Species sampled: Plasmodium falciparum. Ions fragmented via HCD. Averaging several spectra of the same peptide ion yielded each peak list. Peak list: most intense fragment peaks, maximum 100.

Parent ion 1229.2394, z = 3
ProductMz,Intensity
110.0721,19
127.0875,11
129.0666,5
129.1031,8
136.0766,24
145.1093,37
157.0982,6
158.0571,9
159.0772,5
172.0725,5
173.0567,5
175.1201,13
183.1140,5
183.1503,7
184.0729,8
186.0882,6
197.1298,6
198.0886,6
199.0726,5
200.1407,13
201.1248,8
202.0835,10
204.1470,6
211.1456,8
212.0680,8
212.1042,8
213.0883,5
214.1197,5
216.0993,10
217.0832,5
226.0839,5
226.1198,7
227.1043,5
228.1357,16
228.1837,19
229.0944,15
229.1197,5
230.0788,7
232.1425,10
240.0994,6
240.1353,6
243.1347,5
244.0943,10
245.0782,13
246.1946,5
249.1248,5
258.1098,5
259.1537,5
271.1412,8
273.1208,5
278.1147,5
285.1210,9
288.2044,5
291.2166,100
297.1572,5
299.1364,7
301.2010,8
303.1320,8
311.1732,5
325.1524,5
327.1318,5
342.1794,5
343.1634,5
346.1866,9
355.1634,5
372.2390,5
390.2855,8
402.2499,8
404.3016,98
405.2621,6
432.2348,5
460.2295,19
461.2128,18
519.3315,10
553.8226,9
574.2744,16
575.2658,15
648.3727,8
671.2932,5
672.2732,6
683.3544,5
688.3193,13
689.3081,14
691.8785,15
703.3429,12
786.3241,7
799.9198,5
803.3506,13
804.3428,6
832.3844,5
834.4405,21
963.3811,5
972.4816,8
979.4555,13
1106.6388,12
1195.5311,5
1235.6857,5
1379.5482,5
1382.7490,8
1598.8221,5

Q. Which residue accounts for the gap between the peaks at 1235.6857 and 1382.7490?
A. That is a gap of 147.0633, so it matches phenylalanine (F) (residue mass 147.0684).

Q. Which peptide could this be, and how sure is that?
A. [+144.1021]-SNNNNNC[+57.0215]GSSANISNTFFTDFEK[+144.1021]GEEDLK[+144.1021] (0.99)

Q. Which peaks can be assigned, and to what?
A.
291.2166  y1
404.3016  y2
145.1093  cleaved tag
834.4405  y6
460.2295  b3
574.2744  b4
691.8785  y9^2+
688.3193  b5
1106.6388  y7
519.3315  y3
232.1425  b1
285.1210  internal SNT-H2O
346.1866  b2
553.8226  y7^2+
1382.7490  y9
648.3727  y4
303.1320  internal SNT
204.1470  a1
273.1208  internal SAN
671.2932  b5-NH3
432.2348  a3
799.9198  y11^2+
1598.8221  y11
1235.6857  y8